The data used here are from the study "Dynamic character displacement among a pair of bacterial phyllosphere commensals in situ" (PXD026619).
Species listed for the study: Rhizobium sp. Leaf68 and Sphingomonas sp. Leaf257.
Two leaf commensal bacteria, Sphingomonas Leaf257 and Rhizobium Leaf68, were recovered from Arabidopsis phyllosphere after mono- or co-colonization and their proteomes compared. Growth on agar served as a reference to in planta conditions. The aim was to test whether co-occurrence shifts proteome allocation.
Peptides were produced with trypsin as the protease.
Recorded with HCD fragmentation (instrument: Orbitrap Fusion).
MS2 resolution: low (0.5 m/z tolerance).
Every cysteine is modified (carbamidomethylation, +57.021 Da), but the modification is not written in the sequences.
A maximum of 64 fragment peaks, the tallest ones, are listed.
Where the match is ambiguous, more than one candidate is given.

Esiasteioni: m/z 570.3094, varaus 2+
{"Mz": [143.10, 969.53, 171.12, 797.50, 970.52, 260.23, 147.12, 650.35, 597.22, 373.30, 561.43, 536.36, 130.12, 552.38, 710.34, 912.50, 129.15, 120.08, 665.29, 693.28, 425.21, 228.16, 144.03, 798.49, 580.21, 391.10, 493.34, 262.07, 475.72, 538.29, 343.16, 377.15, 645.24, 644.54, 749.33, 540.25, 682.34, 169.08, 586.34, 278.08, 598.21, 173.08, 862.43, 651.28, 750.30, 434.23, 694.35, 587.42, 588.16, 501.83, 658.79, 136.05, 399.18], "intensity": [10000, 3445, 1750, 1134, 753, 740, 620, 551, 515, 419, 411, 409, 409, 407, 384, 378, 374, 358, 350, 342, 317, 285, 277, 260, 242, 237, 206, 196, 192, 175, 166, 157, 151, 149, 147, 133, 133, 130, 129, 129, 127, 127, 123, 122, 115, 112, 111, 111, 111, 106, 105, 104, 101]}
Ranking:
- GIGDFNYILK [99%]
Theoretical neutral mass: 1138.6023 Da
Error: +1.7 ppm
Share of listed intensity explained: 77%
Backbone bonds with an ion: 8 of 9
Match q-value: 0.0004
Precursor neutral mass: 1138.604 Da
Order not fixed by the main ion series: G1-I2
Labelled peaks: 147.12 [y1], 260.23 [y2], 373.30 [y3], 536.36 [y4], 650.35 [y5], 797.50 [y6], 912.50 [y7], 969.53 [y8], 171.12 [b2], 228.16 [b3], 129.15 [y1-H2O], 130.12 [y1-NH3], 143.10 [a2], 561.43 [precursor-H2O 2+], 120.08 [imm(F)], 651.28 [y5 isotope], 798.49 [y6 isotope], 970.52 [y8 isotope]